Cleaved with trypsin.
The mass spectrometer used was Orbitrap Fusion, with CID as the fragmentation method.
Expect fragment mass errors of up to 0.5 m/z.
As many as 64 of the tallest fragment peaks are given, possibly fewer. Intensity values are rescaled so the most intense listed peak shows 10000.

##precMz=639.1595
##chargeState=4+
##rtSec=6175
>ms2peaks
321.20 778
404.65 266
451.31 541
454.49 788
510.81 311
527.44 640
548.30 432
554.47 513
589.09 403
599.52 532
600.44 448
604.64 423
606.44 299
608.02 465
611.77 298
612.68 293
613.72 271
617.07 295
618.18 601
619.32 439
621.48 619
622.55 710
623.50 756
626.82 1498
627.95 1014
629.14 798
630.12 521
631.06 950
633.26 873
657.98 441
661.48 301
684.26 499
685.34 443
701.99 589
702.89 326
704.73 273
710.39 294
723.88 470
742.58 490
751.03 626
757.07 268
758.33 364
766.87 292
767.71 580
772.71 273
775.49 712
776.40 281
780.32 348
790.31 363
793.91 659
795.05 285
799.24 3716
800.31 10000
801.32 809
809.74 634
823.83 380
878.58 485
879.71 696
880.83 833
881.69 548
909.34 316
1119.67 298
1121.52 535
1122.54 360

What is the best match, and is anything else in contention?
{"[+304.2071]-K[+304.2071]AVISYTEGLK[+304.2071]K[+304.2071]": 0.98}

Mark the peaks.
| m/z | ion |
|---|---|
| 451.31 | y(1) |
| 633.26 | y(6)-H2O++ |
| 626.82 | b(6)-H2O++ |
| 879.71 | a(3) |